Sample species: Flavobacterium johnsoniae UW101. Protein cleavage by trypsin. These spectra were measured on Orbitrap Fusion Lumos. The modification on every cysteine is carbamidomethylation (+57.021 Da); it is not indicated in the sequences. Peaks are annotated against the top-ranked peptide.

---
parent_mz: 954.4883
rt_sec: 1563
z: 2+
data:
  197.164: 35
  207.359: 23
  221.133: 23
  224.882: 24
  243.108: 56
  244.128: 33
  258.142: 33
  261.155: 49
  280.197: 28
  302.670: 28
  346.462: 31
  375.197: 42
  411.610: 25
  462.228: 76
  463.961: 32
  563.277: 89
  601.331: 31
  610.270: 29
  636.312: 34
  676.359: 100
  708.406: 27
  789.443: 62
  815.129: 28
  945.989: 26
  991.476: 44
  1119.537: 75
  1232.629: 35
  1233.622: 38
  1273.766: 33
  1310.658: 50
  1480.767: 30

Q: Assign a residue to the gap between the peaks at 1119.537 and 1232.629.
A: The residue mass of leucine or isoleucine (L/I) is 113.084, which matches the gap of 113.092.

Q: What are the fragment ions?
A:
- 243.108: int(NQ)
- 244.128: y2-17
- 261.155: y2
- 375.197: y3
- 462.228: y4
- 563.277: y5
- 676.359: y6
- 789.443: y7
- 991.476: b8
- 1119.537: b9
- 1232.629: b10
- 1233.622: b10 M+1
- 1310.658: y11

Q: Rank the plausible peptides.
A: KINQNTEYQILTSNNK
Conf.: near certain, 99%
Lower-ranked matches: none

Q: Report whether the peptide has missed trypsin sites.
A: The sequence shows 1: after K1.

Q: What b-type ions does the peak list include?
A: b8, b9 and b10.

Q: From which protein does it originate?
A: Glutamyl-tRNA synthetase (Fjoh_1005, A5FL88), residues 334 to 349.